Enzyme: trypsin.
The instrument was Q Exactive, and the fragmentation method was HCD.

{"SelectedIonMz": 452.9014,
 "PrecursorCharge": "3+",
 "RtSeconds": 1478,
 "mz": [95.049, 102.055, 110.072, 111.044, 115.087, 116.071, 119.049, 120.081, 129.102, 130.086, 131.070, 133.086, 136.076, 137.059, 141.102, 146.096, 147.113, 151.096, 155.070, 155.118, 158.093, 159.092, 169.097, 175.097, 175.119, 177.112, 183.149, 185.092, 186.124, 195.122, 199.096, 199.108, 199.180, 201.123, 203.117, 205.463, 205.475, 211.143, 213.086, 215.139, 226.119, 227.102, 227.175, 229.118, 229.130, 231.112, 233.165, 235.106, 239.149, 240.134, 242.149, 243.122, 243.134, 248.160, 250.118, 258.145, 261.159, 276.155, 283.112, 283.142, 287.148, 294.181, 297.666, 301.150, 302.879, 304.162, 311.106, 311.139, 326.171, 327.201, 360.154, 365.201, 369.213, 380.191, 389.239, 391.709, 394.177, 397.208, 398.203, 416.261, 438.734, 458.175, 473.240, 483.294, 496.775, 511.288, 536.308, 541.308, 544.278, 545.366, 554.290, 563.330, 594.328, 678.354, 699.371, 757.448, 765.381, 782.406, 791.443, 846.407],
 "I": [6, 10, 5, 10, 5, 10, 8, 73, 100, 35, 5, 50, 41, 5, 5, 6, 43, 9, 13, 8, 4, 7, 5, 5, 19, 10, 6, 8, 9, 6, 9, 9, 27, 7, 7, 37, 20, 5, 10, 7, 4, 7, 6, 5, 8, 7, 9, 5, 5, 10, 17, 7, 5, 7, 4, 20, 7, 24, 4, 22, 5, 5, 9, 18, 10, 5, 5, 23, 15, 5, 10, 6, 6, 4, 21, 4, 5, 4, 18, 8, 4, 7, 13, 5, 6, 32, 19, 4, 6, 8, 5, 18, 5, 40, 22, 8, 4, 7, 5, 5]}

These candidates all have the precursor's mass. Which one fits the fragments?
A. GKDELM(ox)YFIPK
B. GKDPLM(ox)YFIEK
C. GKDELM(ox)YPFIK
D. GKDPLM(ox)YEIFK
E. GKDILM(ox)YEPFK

(B)
Counting the matched b and y ions gives 3 for A, 11 for B, 3 for C, 9 for D and 4 for E.

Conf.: confident
What each peak is:
mz,ion
147.113,y1
276.155,y2
389.239,y3
195.122,y3²⁺
536.308,y4
699.371,y5
846.407,y6
186.124,b2
301.150,b3
398.203,b4
511.288,b5
129.102,y1-H2O
130.086,y1-NH3
258.145,y2-H2O
782.406,y6-CH4SO
169.097,b2-NH3
283.142,b3-H2O
380.191,b4-H2O
594.328,b6-CH4SO
483.294,a5
326.171,int. DPL
458.175,int. M(ox)YF
102.055,Imm-E
120.081,Imm-F
136.076,Imm-Y